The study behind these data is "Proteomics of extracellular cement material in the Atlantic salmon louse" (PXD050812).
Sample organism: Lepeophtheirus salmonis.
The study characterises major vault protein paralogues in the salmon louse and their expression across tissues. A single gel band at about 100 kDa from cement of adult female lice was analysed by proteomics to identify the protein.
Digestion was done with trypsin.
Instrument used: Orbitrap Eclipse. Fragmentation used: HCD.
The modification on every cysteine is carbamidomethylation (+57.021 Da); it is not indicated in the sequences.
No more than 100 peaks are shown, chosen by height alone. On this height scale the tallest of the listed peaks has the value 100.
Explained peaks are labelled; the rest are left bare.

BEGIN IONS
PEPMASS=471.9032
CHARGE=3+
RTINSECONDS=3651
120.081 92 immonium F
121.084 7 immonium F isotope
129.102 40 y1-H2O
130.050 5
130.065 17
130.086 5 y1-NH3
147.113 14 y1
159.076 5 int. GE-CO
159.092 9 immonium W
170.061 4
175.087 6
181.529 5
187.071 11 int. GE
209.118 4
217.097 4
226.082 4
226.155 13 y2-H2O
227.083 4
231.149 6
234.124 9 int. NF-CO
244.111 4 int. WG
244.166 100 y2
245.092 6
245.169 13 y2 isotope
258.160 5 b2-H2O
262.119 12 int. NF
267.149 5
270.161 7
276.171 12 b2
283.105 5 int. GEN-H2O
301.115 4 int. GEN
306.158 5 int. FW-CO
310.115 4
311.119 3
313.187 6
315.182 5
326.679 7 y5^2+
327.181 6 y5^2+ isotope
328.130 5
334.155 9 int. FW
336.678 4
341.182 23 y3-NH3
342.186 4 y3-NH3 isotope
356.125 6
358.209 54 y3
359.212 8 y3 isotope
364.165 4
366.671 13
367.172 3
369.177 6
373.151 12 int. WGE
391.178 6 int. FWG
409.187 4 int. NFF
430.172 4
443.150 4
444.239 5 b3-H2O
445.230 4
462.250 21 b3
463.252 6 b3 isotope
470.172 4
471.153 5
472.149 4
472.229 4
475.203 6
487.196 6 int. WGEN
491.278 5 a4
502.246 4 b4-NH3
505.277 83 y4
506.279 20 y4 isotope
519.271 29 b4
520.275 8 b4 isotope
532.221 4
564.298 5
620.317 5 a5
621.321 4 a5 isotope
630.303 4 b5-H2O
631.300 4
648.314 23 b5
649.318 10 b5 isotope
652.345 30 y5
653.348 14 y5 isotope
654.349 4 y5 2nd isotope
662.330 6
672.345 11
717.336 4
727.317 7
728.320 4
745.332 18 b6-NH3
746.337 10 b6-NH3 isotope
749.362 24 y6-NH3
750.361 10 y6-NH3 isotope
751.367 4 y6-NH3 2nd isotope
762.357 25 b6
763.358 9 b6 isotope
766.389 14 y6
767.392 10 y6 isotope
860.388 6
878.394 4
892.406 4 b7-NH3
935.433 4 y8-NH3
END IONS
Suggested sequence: KFWGENFFNPK (confidence 99%)
PTMs: none | Chemical formula: C70H92N16O16 | Calculated mass: 1412.6877 Da | Error: +0.0 ppm | Share of listed intensity explained: 80% | Cleavages seen: 9 of 10 | Observed mass: 1412.688 Da | Order not fixed by the main ion series: K1-F2